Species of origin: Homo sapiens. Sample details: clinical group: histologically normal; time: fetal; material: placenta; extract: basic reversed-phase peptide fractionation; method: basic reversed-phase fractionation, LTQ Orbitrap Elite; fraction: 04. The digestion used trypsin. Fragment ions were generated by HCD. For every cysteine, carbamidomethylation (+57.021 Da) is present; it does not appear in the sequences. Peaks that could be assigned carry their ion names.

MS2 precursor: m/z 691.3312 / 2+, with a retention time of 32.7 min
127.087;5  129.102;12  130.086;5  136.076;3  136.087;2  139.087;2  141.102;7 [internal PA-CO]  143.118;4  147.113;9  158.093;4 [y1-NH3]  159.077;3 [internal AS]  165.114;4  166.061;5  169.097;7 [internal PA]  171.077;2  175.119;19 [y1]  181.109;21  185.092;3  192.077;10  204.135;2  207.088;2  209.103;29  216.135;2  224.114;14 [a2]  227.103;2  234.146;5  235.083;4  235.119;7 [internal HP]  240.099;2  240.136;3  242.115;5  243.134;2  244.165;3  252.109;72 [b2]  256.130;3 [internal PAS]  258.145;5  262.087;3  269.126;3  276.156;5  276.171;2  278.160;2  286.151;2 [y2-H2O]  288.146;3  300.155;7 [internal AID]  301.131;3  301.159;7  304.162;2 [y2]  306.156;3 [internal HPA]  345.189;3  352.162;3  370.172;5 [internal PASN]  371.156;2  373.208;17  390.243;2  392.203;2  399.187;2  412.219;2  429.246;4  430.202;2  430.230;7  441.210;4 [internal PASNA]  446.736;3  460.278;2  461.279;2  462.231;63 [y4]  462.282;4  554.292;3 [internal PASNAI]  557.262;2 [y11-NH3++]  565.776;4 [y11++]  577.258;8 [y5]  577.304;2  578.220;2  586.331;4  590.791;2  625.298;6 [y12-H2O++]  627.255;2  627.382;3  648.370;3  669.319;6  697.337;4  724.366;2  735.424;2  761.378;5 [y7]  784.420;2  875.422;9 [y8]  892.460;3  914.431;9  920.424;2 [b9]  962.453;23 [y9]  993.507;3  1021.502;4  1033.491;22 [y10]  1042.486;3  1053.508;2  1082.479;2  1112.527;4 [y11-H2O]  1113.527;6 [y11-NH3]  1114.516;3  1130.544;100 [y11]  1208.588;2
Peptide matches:
1) (carb)-AHPASNAIDGTER - fairly confident, 90%
Modifications: carbamylation on the N-terminus
Elemental formula: C55H88N20O22
Theoretical neutral mass: 1380.6382 Da
Backbone bonds with an ion: 9 of 12
From protein: Laminin subunit alpha-5 (LAMA5, O15230)
Residues: 114-126
Organism: Homo sapiens
Precursor neutral mass: 1380.648 Da